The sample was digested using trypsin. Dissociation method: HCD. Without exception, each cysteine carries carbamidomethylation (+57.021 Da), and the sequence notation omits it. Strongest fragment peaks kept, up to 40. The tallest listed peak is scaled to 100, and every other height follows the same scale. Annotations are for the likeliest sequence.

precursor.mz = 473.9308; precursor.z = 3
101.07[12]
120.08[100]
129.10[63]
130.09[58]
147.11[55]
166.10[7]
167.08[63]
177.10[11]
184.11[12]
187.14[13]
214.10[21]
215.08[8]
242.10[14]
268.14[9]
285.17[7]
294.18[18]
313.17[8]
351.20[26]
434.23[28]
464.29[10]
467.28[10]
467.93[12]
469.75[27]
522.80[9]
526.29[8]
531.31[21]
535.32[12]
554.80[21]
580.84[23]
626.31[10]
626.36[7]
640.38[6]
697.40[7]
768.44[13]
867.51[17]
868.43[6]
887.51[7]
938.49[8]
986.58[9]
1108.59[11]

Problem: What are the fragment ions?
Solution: 147.11 = y1, 294.18 = y2, 351.20 = y3, 464.29 = y4, 535.32 = y5, 467.28 = y8 2+, 531.31 = y9 2+, 580.84 = y10 2+, 129.10 = y1-H2O, 130.09 = y1-NH3, 522.80 = y9-NH3 2+, 242.10 = b2-H2O, 626.31 = b5-NH3, 313.17 = b5-H2O 2+, 868.43 = b7-NH3, 434.23 = b7-H2O 2+, 938.49 = b8-H2O, 469.75 = b8-H2O 2+, 526.29 = b9-H2O 2+, 1108.59 = b10-H2O, 554.80 = b10-H2O 2+, 101.07 = a1, 467.93 = precursor-H2O 3+, 285.17 = int QR, 120.08 = imm F

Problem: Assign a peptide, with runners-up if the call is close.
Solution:
#1 QMVQRIEALGFK | 0.99

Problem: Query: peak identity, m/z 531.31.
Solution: It is y9 2+ at m/z 531.31: the last 9 residues (QRIEALGFK), charge 2+.

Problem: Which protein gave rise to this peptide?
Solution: 2-Hydroxyacid oxidase 2 (Hao2, Q9NYQ2), residues 140 to 151.

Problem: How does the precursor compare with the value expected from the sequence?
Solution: The error is +0.1 ppm, given a calculated m/z of 473.9307.